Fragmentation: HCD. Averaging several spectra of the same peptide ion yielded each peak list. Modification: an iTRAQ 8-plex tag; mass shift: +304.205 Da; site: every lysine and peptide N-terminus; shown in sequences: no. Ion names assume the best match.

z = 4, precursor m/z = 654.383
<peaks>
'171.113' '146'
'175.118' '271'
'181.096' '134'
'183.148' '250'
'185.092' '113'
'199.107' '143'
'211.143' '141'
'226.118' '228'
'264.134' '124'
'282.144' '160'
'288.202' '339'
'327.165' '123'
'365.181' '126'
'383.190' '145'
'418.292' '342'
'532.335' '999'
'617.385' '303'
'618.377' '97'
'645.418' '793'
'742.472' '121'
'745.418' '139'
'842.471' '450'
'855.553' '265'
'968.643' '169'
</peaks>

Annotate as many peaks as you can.
175.118: y1, 288.202: y2, 745.418: y6, 842.471: y7, 418.292: b1, 532.335: b2, 645.418: b3, 742.472: b4, 855.553: b5, 968.643: b6, 171.113: int(IG), 181.096: int(PT-18), 183.148: int(LP-28), 199.107: int(PT), 211.143: int(LP), 226.118: int(PQ), 327.165: int(PQT)

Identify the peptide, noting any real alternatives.
LNLPILPTTTIGSFPQTVELR, probability 0.99

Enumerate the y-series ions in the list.
y1, y2, y6 and y7.

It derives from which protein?
5-methyltetrahydropteroyltriglutamate--homocysteine methyltransferase 1 (MS1, O50008), residues 427 to 447; the same sequence is also encoded elsewhere (other genes: 1).

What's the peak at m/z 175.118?
The signal at m/z 175.118 is annotated y1: the last residue (R), charge 1+.

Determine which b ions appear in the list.
b1, b2, b3, b4, b5 and b6.